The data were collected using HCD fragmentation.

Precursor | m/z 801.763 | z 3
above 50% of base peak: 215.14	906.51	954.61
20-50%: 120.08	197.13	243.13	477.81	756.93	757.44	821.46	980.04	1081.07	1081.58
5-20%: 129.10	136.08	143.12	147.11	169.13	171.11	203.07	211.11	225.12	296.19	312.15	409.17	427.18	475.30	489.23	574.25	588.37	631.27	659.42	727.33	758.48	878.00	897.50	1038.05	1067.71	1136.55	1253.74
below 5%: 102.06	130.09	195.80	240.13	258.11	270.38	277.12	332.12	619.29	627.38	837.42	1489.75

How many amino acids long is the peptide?
Residues: 23.

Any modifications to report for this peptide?
No, none.

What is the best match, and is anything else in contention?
{"ELSDFGLESTAGEIPVVAIRTAK": "high, 99%"}

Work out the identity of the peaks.
  147.11 y1
  475.30 y4
  588.37 y5
  659.42 y6
  758.48 y7
  954.61 y9
  477.81 y9 2+
  1067.71 y10
  1253.74 y12
  627.38 y12 2+
  756.93 y15 2+
  821.46 y16 2+
  878.00 y17 2+
  906.51 y18 2+
  980.04 y19 2+
  1081.07 y21 2+
  243.13 b2
  129.10 y1-H2O
  130.09 y1-NH3
  897.50 y18-H2O 2+
  225.12 b2-H2O
  312.15 b3-H2O
  427.18 b4-H2O
  574.25 b5-H2O
  631.27 b6-H2O
  102.06 a1
  215.14 a2
  143.12 int(GL-CO)
  169.13 int(PV-CO)
  171.11 int(GL)
  197.13 int(PV)
  203.07 int(SD)
  258.11 int(AGE)
  296.19 int(PVV)
  120.08 imm. F
  757.44 y15 2+ M+1

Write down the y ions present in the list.
y1, y4, y5, y6, y7, y9, y10, y12, y15, y16, y17, y18, y19 and y21.

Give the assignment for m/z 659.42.
m/z 659.42 is identified as y6, representing the last 6 residues (AIRTAK), charge 1+.